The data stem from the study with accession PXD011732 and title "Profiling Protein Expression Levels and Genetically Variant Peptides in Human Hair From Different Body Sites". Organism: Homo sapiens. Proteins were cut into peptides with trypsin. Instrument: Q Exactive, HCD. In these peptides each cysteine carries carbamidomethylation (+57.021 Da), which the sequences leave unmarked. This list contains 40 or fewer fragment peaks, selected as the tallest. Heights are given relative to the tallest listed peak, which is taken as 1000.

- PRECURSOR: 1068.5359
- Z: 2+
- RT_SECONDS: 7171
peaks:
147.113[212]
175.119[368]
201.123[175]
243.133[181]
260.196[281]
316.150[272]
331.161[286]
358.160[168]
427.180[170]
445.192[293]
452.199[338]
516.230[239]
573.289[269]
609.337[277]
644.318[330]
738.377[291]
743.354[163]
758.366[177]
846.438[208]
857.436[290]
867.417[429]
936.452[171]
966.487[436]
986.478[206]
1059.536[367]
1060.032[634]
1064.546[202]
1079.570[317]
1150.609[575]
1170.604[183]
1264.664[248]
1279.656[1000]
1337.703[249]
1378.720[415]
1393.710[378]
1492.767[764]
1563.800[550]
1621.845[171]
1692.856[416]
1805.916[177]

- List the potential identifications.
  - KSDLEANVEALVEESSFLR (very likely, 90%)

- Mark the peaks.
  y1 175.119; internal LE 243.133; internal SDL 316.150; b3 331.161; internal DLE 358.160; internal SDLE 445.192; b5 573.289; y5 609.337; b6 644.318; y6 738.377; b7 758.366; b8 857.436; y7 867.417; y8 966.487; b9 986.478; precursor-H2O 2+ 1059.536; precursor-NH3 2+ 1060.032; y9 1079.570; y10 1150.609; b11 1170.604; y11 1279.656; y12 1378.720; y13 1492.767; y14 1563.800; y15 1692.856; y16 1805.916

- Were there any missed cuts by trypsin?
  1 missed, following K1.

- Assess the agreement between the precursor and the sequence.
  A theoretical m/z of 1068.5446 puts the error at -8.1 ppm.

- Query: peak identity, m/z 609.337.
  The signal at m/z 609.337 is annotated y5: the last 5 residues (SSFLR), charge 1+.

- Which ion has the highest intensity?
  m/z 1279.656: y11, the last 11 residues (EALVEESSFLR), charge 1+.